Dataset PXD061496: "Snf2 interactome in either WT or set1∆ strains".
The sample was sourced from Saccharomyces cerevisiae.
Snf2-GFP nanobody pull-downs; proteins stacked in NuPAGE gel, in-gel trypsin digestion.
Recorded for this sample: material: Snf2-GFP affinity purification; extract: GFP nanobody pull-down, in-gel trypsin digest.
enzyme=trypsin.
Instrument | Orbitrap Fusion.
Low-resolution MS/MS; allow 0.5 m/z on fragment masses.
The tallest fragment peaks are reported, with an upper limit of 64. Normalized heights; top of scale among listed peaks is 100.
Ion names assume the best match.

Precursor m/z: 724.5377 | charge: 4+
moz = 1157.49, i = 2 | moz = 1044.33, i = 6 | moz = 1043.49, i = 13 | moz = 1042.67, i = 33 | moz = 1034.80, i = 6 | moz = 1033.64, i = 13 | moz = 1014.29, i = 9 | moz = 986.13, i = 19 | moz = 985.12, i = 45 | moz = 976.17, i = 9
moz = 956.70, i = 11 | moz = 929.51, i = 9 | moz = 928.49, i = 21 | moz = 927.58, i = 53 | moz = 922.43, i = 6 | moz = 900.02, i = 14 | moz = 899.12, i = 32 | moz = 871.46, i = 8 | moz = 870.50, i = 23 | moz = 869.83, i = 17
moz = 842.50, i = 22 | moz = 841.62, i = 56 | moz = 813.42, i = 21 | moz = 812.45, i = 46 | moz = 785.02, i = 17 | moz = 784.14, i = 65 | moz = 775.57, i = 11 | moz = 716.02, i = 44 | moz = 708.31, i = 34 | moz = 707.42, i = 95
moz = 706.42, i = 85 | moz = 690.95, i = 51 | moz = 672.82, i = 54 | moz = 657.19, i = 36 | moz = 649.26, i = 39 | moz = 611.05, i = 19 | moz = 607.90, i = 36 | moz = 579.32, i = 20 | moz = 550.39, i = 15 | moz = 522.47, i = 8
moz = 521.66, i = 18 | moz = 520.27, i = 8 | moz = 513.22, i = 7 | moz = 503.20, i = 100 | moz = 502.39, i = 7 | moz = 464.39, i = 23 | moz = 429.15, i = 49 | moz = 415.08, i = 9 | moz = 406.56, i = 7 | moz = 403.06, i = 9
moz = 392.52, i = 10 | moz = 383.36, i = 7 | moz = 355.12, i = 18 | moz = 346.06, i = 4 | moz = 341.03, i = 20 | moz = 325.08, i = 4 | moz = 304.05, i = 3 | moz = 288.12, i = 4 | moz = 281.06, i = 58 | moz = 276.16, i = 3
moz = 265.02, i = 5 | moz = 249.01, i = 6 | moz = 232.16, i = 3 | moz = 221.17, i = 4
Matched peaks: 383.36 = y3+, 922.43 = y7+, 784.14 = y13++, 841.62 = y14++, 899.12 = y15++, 985.12 = y16++, 657.19 = y16+++, 1042.67 = y17++, 276.16 = b2+, 520.27 = b4+, 649.26 = b5+, 325.08 = b5++, 812.45 = b6+, 927.58 = b7+, 550.39 = b8++, 607.90 = b9++, 579.32 = y5-NH3+, 976.17 = y16-H2O++, 1033.64 = y17-H2O++, 502.39 = b4-H2O+, 464.39 = b7++ or y4-H2O+, 813.42 = b6+ isotope, 928.49 = b7+ isotope
Best match: M[+15.9949]KDEEYDD[+57.0215]DDDNSNVDYYNVAHR (less likely, 30%); else M[+15.9949]KDEEYDDDD[+57.0215]DNSNVDYYNVAHR (less likely, 20%); else M[+15.9949]KDEEYDDD[+57.0215]DDNSNVDYYNVAHR (less likely, 15%); else anything else (less likely, 35%)